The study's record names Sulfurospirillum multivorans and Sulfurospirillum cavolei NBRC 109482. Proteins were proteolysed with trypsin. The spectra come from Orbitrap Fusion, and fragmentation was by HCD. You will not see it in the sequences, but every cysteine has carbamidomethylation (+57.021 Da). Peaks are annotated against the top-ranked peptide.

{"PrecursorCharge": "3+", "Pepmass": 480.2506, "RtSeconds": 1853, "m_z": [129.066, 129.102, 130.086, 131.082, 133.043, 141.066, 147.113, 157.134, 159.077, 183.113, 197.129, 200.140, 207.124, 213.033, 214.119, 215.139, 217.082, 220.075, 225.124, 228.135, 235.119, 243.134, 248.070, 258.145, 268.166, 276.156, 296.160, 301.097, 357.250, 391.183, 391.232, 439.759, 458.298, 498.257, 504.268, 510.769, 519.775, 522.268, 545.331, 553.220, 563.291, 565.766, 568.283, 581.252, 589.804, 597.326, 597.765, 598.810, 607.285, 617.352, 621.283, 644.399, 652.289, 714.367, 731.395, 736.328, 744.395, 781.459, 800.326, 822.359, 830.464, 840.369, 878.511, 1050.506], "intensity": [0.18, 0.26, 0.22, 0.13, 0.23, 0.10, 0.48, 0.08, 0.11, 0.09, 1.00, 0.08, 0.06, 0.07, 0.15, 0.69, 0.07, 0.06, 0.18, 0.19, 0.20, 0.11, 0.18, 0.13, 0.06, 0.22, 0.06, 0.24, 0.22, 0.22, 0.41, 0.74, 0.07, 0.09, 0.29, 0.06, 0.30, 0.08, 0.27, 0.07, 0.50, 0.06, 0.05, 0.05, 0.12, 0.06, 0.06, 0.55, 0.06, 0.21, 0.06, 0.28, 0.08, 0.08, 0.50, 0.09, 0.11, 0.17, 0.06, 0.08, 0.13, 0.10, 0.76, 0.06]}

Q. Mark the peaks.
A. 147.113 -> y1 +K | 357.250 -> y3 +PI | 458.298 -> y4 +T | 545.331 -> y5 +S | 644.399 -> y6 +V | 781.459 -> y7 +H | 391.232 -> y7++ | 878.511 -> y8 +P | 439.759 -> y8++ | 519.775 -> y9++ +C | 563.291 -> y10++ +S | 598.810 -> y11++ +A | 243.134 -> b2 +EL | 129.102 -> y1-H2O | 130.086 -> y1-NH3 | 510.769 -> y9-H2O++ | 589.804 -> y11-H2O++ | 225.124 -> b2-H2O | 296.160 -> b3-H2O | 215.139 -> a2 | 131.082 -> internal-AS-CO | 141.066 -> internal-AS-H2O | 159.077 -> internal-AS | 207.124 -> internal-PH-CO | 220.075 -> internal-SC-CO | 235.119 -> internal-PH | 248.070 -> internal-SC | 522.268 -> internal-PHVST | 133.043 -> imm C(cam)

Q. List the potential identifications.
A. {"ELASCPHVSTPIK": 0.99}